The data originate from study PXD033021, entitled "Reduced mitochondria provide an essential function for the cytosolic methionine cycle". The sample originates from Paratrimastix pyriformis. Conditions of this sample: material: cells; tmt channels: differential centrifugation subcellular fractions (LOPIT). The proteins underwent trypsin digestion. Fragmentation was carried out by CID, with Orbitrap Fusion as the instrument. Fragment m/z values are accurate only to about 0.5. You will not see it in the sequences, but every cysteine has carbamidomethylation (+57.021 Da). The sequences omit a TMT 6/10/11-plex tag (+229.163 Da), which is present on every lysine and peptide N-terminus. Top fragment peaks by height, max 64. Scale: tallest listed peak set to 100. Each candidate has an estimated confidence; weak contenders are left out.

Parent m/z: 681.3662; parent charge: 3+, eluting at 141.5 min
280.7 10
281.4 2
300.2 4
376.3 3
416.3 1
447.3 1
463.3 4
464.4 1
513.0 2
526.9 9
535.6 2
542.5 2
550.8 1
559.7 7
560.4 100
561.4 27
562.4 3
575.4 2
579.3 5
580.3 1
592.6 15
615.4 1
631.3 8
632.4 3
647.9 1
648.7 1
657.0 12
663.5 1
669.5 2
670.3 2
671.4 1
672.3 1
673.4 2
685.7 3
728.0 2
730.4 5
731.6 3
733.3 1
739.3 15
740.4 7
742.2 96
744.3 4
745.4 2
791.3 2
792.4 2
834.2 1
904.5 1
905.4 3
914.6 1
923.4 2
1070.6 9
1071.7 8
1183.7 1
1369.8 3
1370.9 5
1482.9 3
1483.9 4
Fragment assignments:
mz,ion
376.3,y1
463.3,y2
280.7,y3++
673.4,y4
730.4,y5
579.3,b2
739.3,b3
923.4,b5
1070.6,b6
592.6,b7++
657.0,b8++
1369.8,b9
1482.9,b10
742.2,b10++
542.5,y3-H2O
905.4,b5-H2O
526.9,b6-H2O++
560.4,y3 or y8++
464.4,y2 isotope
580.3,b2 isotope
731.6,y5 isotope
740.4,b3 isotope
Suggested sequence: WYCPSFLEGLPSK [near certain, 99%]
Mods: only the fixed ones
Formula: C91[13C]8H146N18[15N]2O24S
Precursor error: +0.9 ppm
Intensity explained: 73%
Cleavages seen: 10 of 12
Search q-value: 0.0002
Protein's organism: Paratrimastix pyriformis